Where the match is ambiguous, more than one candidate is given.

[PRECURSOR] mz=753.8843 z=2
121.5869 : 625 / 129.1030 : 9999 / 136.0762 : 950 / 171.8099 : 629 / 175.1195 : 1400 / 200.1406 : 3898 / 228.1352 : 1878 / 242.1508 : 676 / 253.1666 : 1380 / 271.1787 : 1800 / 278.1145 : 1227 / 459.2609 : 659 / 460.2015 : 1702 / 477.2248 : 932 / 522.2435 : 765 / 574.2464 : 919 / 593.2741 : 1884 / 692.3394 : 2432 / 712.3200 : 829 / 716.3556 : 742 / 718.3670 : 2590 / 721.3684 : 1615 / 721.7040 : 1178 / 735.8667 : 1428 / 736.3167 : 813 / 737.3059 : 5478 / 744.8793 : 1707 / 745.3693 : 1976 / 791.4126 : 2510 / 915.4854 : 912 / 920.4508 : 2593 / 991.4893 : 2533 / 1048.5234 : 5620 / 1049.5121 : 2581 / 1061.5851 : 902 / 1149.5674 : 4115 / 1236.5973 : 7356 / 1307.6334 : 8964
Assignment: AKASTGAEVVAESMR
P(correct): 0.99
PTMs: none; Monoisotopic mass: 1505.7508 Da; Bonds covered: 12 of 14; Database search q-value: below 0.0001; Source protein: Chemotaxis protein (C3Y92_16585, A0A4P6HNF8); Protein positions: 465-479; Order taken from the database: E12-M14
What each peak is:
1307.63  y13
1236.60  y12
1048.52  y10
1149.57  y11
200.14  b2
920.45  y8
718.37  y14(2+)
991.49  y9
791.41  y7
692.34  y6
745.37  precursor-NH3(2+)
593.27  y5
271.18  b3
744.88  precursor-H2O(2+)
175.12  y1
253.17  b3-H2O
522.24  y4
716.36  b8
459.26  b5

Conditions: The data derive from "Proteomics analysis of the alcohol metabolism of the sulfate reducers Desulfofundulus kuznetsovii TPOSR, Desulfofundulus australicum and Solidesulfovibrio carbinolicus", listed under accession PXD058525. Mid-exponential cells pelleted, sonicated, reduced (DTT), urea-denatured, acrylamide-alkylated, protein aggregation capture on magnetic beads, on-bead trypsin digestion, C8 cleanup; label-free nLC-MS/MS on Orbitrap Exploris 480. Sample conditions: material: cells; genotype: wild type; treatment: electron donor: ethanol; dose: 20 mM; medium: sulfate basal medium with cobalt and vitamin B12; time: mid-exponential phase. Proteins were proteolysed with trypsin. Data were collected with HCD fragmentation on Orbitrap Exploris 480.